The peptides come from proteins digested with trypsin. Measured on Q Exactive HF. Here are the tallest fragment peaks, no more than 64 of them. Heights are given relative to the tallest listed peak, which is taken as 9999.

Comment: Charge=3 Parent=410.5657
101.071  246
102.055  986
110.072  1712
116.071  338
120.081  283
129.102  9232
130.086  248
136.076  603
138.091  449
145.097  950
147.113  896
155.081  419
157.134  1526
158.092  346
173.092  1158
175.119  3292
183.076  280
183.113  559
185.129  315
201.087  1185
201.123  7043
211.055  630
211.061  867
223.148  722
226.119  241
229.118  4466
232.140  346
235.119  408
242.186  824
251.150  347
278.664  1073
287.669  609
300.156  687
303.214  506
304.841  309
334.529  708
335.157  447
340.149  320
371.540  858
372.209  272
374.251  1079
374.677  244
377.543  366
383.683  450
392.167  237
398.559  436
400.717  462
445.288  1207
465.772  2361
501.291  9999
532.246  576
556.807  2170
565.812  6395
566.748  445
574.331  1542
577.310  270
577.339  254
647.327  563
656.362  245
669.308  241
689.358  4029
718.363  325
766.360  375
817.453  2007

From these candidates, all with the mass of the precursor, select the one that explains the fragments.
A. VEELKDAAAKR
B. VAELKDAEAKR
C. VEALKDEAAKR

Option C. The matched b and y ions number 8 for A, 11 for B and 15 for C.

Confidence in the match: 99%
Peaks accounted for: y1+ at 175.119 | y2+ at 303.214 | y3+ at 374.251 | y4+ at 445.288 | y4++ at 223.148 | y5+ at 574.331 | y5++ at 287.669 | y6+ at 689.358 | y7+ at 817.453 | y8++ at 465.772 | y9++ at 501.291 | y9+++ at 334.529 | y10++ at 565.812 | y10+++ at 377.543 | b2+ at 229.118 | b3+ at 300.156 | b6+ at 656.362 | y1-NH3+ at 158.092 | y5-H2O++ at 278.664 | y7-NH3++ at 400.717 | y10-H2O++ at 556.807 | a2+ at 201.123 | int AL-CO at 157.134 | int EA-CO at 173.092 | int EA-H2O at 183.076 | int AL at 185.129 | int EA at 201.087 | int LK at 242.186 | Imm-E at 102.055